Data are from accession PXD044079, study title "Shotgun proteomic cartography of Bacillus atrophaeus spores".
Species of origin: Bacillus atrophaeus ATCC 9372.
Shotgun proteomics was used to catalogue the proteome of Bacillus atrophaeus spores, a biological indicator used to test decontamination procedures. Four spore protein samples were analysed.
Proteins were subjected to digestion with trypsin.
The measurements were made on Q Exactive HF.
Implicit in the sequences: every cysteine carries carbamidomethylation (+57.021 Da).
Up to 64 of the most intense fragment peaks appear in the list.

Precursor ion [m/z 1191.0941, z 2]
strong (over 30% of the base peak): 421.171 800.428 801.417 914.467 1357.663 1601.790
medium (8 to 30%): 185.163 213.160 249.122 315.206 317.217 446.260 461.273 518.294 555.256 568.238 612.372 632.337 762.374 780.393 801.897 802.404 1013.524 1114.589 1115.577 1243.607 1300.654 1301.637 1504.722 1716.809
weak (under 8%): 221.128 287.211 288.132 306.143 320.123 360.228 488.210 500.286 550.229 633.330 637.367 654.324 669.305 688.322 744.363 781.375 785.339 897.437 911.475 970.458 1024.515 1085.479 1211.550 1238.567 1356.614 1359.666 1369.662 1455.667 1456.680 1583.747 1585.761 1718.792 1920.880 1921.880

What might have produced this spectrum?
VLFTGFDPFGGETVNPAWEAVK [0.99]

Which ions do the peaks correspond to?
1601.79 is y15+, 800.43 is y7+, 1357.66 is y13+, 914.47 is y8+, 421.17 is internal TGFD, 1716.81 is y16+, 213.16 is b2+, 1300.65 is y12+, 1114.59 is y10+, 249.12 is internal FT, 446.26 is y4+, 780.39 is b7+, 632.34 is y5+, 555.26 is internal PAWEA, 1013.52 is y9+, 1504.72 is y14+, 317.22 is y3+, 518.29 is b5+, 762.37 is b7-H2O+, 1243.61 is y11+, 185.16 is a2+, 461.27 is b4+, 360.23 is b3+, 1921.88 is y18+ M+1, 1024.52 is b9+, 654.32 is internal PAWEAV, 221.13 is internal FT-CO, 306.14 is internal FTG, 488.21 is internal PFGGE, 500.29 is b5-H2O+, 1920.88 is y18+, 744.36 is y14-NH3++, 320.12 is internal GFD, 897.44 is y8-NH3+, 288.13 is internal FTG-H2O

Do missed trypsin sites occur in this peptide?
No.

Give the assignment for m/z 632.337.
That peak, m/z 632.337, is y5+: the last 5 residues (WEAVK), charge 1+.

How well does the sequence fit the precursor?
Theoretical m/z 1191.0943; mass error -0.1 ppm.

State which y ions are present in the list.
y3, y4, y5, y7, y8, y9, y10, y11, y12, y13, y14, y15, y16 and y18.